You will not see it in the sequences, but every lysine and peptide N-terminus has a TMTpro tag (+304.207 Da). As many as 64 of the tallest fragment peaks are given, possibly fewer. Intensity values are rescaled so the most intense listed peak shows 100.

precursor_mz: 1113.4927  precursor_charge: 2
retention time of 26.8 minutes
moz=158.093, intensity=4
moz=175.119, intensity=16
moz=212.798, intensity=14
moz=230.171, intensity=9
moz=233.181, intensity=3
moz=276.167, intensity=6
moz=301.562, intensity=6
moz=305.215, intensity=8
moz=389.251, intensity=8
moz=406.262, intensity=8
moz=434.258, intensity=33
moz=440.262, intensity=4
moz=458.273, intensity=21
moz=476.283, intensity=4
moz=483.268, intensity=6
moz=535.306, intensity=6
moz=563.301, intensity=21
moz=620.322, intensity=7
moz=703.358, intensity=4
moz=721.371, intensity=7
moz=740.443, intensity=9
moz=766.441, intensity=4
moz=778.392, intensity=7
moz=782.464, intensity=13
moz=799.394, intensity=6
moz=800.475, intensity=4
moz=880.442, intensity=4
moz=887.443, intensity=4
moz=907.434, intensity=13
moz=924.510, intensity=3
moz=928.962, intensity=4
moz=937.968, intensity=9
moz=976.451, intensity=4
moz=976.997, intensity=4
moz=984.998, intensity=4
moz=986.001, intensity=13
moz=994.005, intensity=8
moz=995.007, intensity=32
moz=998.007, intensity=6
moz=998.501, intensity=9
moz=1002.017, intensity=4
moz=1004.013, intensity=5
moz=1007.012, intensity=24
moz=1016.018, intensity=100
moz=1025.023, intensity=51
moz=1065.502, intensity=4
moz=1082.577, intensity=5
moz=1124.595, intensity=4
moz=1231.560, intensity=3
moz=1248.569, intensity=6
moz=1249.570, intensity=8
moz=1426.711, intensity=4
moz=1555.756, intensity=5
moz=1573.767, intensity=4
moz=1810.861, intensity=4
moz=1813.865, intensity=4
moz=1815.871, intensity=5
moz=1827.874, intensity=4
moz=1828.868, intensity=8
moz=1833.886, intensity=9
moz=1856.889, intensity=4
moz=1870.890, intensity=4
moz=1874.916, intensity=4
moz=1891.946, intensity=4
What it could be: {"EEGTGESAGGS[Phospho]PARS[Phospho]LTR": "highly likely, 95%"}
Monoisotopic mass: 2224.9687 Da | Precursor mass error: +1.0 ppm | Intensity explained: 33% | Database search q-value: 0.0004 | Order not shown by the fragments: S7-A8, G9-S11, P12-S15
Matched peaks:
moz=158.093, intensity=4, assignment=y1-NH3
moz=175.119, intensity=16, assignment=y1
moz=212.798, intensity=14, assignment=?
moz=230.171, intensity=9, assignment=?
moz=233.181, intensity=3, assignment=?
moz=276.167, intensity=6, assignment=y2
moz=301.562, intensity=6, assignment=?
moz=305.215, intensity=8, assignment=tag ion
moz=389.251, intensity=8, assignment=y3
moz=406.262, intensity=8, assignment=a1
moz=434.258, intensity=33, assignment=b1
moz=440.262, intensity=4, assignment=?
moz=458.273, intensity=21, assignment=y4-H3PO4
moz=476.283, intensity=4, assignment=?
moz=483.268, intensity=6, assignment=?
moz=535.306, intensity=6, assignment=a2
moz=563.301, intensity=21, assignment=b2
moz=620.322, intensity=7, assignment=b3
moz=703.358, intensity=4, assignment=b4-H2O
moz=721.371, intensity=7, assignment=b4
moz=740.443, intensity=9, assignment=?
moz=766.441, intensity=4, assignment=?
moz=778.392, intensity=7, assignment=b5
moz=782.464, intensity=13, assignment=y7-H3PO4
moz=799.394, intensity=6, assignment=?
moz=800.475, intensity=4, assignment=?
moz=880.442, intensity=4, assignment=y7
moz=887.443, intensity=4, assignment=?
moz=907.434, intensity=13, assignment=b6
moz=924.510, intensity=3, assignment=?
moz=928.962, intensity=4, assignment=?
moz=937.968, intensity=9, assignment=?
moz=976.451, intensity=4, assignment=b7-H2O
moz=976.997, intensity=4, assignment=?
moz=984.998, intensity=4, assignment=?
moz=986.001, intensity=13, assignment=?
moz=994.005, intensity=8, assignment=?
moz=995.007, intensity=32, assignment=?
moz=998.007, intensity=6, assignment=?
moz=998.501, intensity=9, assignment=?
moz=1002.017, intensity=4, assignment=?
moz=1004.013, intensity=5, assignment=?
moz=1007.012, intensity=24, assignment=?
moz=1016.018, intensity=100, assignment=?
moz=1025.023, intensity=51, assignment=?
moz=1065.502, intensity=4, assignment=b8
moz=1082.577, intensity=5, assignment=?
moz=1124.595, intensity=4, assignment=?
moz=1231.560, intensity=3, assignment=?
moz=1248.569, intensity=6, assignment=b11-H3PO4
moz=1249.570, intensity=8, assignment=b11-H3PO4 M+1
moz=1426.711, intensity=4, assignment=?
moz=1555.756, intensity=5, assignment=?
moz=1573.767, intensity=4, assignment=?
moz=1810.861, intensity=4, assignment=?
moz=1813.865, intensity=4, assignment=?
moz=1815.871, intensity=5, assignment=?
moz=1827.874, intensity=4, assignment=?
moz=1828.868, intensity=8, assignment=?
moz=1833.886, intensity=9, assignment=?
moz=1856.889, intensity=4, assignment=?
moz=1870.890, intensity=4, assignment=?
moz=1874.916, intensity=4, assignment=?
moz=1891.946, intensity=4, assignment=?

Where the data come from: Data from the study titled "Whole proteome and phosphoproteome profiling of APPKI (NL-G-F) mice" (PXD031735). Species of origin: Mus musculus. Conditions of this sample: material: brain. Digestion protease: trypsin. Fragment spectra were generated by HCD and measured on Q Exactive HF.